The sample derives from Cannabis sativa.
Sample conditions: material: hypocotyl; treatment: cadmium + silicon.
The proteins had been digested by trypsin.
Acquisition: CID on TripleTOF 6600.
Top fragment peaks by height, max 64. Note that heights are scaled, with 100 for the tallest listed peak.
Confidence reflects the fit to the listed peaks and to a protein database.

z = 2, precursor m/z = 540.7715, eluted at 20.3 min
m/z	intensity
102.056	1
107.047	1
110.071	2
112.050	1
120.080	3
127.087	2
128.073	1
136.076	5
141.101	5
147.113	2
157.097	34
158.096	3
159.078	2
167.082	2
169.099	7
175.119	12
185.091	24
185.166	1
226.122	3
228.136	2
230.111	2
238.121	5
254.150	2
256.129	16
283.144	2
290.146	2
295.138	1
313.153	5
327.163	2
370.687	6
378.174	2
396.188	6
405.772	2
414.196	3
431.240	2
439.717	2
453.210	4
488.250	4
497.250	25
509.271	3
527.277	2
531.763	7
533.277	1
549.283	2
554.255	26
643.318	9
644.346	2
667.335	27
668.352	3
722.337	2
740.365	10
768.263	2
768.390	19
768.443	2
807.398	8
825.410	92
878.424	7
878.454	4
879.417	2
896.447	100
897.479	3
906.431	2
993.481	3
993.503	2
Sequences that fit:
- SPAGTLTYDR | 99%
Modified residues: none | Monoisotopic mass: 1079.5247 Da | Precursor mass error: +3.4 ppm | Explained intensity: 85% | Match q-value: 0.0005 | Observed mass: 1079.528 Da | Order taken from the database: none
Assigned peaks:
175.12 y1
290.15 y2
453.21 y3
554.26 y4
667.34 y5
768.39 y6
825.41 y7
896.45 y8
993.50 y9
497.25 y9++
185.09 b2
256.13 b3
313.15 b4
414.20 b5
527.28 b6
906.43 b9
807.40 y7-H2O
878.42 y8-H2O
879.42 y8-NH3
439.72 y8-H2O++
488.25 y9-H2O++
167.08 b2-H2O
238.12 b3-H2O
295.14 b4-H2O
396.19 b5-H2O
509.27 b6-H2O
157.10 a2
228.14 a3
531.76 precursor-H2O++
141.10 int. PA-CO
159.08 int. GT
169.10 int. PA
230.11 int. AGT
136.08 imm(Y)